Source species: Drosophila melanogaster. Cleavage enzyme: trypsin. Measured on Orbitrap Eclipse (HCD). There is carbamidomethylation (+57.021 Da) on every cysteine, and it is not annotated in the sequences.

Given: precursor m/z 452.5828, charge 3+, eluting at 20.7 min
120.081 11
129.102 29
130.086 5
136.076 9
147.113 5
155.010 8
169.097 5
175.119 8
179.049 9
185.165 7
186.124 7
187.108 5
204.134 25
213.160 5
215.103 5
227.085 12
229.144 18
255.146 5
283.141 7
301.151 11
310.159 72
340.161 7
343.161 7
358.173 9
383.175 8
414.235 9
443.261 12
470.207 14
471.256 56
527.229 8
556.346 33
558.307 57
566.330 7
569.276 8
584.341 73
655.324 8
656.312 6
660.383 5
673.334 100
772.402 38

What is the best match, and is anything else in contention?
1. KGDLGIVDK(+226.08)GK: 90%

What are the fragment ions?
[(129.102, "y1-H2O"), (130.086, "y1-NH3"), (147.113, "y1"), (169.097, "b2-NH3"), (185.165, "int(IV-CO)"), (186.124, "b2"), (187.108, "y2-NH3"), (204.134, "y2"), (213.160, "int(IV)"), (215.103, "int(VD)"), (283.141, "b3-H2O"), (301.151, "b3"), (343.161, "int(GDLG)"), (414.235, "b4"), (443.261, "a5"), (470.207, "int(DK(+226.08))"), (471.256, "b5"), (527.229, "int(DK(+226.08)G)"), (556.346, "a6"), (558.307, "y3"), (566.330, "b6-H2O"), (569.276, "int(VDK(+226.08))"), (584.341, "b6"), (655.324, "y4-H2O"), (656.312, "y4-NH3"), (673.334, "y4"), (772.402, "y5")]

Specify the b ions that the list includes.
b2, b3, b4, b5 and b6.

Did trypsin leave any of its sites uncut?
1, namely after K1.

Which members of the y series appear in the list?
y1, y2, y3, y4 and y5.

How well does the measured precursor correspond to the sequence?
From the calculated m/z, 452.5832, an error of -1.0 ppm follows.